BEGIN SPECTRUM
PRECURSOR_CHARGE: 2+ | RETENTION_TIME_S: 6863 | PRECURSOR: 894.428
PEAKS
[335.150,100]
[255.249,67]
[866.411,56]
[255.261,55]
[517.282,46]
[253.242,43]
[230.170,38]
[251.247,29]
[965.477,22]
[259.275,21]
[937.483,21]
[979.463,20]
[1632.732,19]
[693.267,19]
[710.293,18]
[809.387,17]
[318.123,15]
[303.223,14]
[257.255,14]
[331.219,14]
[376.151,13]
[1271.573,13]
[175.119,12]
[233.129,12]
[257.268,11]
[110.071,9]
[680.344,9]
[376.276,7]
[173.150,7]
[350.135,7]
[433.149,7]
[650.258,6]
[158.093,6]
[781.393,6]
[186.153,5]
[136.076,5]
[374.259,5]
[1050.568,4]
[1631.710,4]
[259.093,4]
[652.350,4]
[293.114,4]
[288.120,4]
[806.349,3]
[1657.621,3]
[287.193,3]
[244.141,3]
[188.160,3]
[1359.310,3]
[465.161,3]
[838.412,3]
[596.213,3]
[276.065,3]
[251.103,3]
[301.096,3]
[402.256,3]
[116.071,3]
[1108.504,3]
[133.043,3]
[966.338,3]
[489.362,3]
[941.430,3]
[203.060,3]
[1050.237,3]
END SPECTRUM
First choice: [TMT6plex]-TADYEGVIPYDC[Carbamidomethyl]R - near certain, 99%
Mods: a TMT 6/10/11-plex tag on the N-terminus and carbamidomethylation on C12; Calculated monoisotopic mass: 1786.8399 Da; Explained intensity: 59%; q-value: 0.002; Taxon: Mytilus galloprovincialis; Residues whose order the peaks leave open: P9-D11
Fragment matches: y1 (175.119); y2 (335.150); y5 (710.293); y8 (979.463); y9 (1108.504); y10 (1271.573); b1 (331.219); b2 (402.256); b3 (517.282); b4 (680.344); b5 (809.387); b6 (866.411); b7 (965.477); y1-NH3 (158.093); y2-NH3 (318.123); y3-NH3 (433.149); y4-NH3 (596.213); y5-NH3 (693.267); y6-NH3 (806.349); a1 (303.223); a2 (374.259); a4 (652.350); a5 (781.393); a6 (838.412); a7 (937.483); internal DC[Carbamidomethyl] (276.065); internal YE (293.114); internal ADY (350.135); internal PYD (376.151); internal DYEG (465.161); immonium C(cam) (133.043); immonium Y (136.076); tag ion (230.170)

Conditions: Organism: Mytilus galloprovincialis. Recorded for this sample: material: oocytes; multiplexed conditions: seawater control, DMSO 1.5 M, ethylene glycol 1.5 M, each cryoprotectant with flash freezing or monitored slow freezing; fraction: 2. Proteins were proteolysed with trypsin. Instrument | LTQ Orbitrap Elite.